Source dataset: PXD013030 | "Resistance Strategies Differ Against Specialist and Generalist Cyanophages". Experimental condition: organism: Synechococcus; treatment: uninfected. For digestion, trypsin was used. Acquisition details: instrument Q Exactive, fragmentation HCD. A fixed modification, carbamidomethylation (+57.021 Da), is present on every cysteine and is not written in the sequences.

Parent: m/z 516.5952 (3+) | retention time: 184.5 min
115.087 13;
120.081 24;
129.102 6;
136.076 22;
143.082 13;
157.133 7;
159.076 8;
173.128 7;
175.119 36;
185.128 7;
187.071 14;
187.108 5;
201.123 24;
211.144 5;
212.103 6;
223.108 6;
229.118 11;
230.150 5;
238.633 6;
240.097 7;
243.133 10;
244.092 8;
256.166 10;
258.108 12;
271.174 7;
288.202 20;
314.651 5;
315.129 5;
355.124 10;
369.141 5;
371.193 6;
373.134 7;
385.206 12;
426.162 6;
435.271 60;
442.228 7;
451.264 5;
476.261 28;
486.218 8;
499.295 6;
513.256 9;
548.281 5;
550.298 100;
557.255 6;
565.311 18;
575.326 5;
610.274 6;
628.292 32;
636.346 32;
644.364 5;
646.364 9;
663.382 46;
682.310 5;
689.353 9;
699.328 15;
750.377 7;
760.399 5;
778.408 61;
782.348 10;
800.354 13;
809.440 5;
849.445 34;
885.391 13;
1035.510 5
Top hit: AALEQDAADLDFLR
Estimated confidence: firm
Modified residues: none; Error: +0.7 ppm; Bond coverage: 12 of 13; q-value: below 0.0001
Labelled peaks: 115.087 a2+; 120.081 imm. F; 143.082 b2+; 157.133 int. AL-CO; 159.076 int. DA-CO; 175.119 y1+; 185.128 int. AL; 187.071 int. DA; 201.123 int. DL-CO; 229.118 int. DL; 240.097 int. EQ-H2O; 243.133 int. LE; 244.092 int. QD; 256.166 b3+; 258.108 int. EQ; 271.174 y2-NH3+; 288.202 y2+; 315.129 int. QDA; 355.124 int. EQD-H2O; 371.193 int. LEQ; 373.134 int. EQD; 385.206 b4+; 435.271 y3+; 442.228 int. ALEQ; 486.218 int. LEQD; 550.298 y4+; 628.292 b6+; 663.382 y5+; 682.310 b7-NH3+; 699.328 b7+; 760.399 y6-H2O+; 778.408 y6+; 849.445 y7+; 885.391 b9+; 1035.510 y9+